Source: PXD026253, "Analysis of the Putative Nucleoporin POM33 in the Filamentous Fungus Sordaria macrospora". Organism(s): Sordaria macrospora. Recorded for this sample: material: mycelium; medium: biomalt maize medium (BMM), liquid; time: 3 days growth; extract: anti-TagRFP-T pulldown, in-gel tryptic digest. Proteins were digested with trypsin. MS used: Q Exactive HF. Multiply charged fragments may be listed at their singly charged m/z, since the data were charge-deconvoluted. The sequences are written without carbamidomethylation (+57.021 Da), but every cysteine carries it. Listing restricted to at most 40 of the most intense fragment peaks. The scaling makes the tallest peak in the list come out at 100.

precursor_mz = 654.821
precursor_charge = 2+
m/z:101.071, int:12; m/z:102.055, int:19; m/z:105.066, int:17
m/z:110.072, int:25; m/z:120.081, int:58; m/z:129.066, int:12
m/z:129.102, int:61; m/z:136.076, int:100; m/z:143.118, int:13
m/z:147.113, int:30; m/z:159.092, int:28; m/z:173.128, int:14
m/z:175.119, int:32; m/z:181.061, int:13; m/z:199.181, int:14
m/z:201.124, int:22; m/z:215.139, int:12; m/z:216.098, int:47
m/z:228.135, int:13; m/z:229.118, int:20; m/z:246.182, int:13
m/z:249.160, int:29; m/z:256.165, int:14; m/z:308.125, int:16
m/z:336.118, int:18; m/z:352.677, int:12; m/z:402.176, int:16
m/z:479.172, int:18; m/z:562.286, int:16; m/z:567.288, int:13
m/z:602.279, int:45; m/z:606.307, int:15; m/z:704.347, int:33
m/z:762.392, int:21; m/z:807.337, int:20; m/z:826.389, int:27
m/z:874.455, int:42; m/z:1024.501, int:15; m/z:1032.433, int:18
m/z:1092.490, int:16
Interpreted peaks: {"110.072": "H immonium", "120.081": "F immonium", "136.076": "Y immonium", "175.119": "y1", "308.125": "a3", "336.118": "b3", "352.677": "y6++", "567.288": "y5", "704.347": "y6", "874.455": "y8"}
Rank 1: [Formyl]-GSYVGIHSTGFR, 25%; or GS[Formyl]YVGIHSTGFR, 10%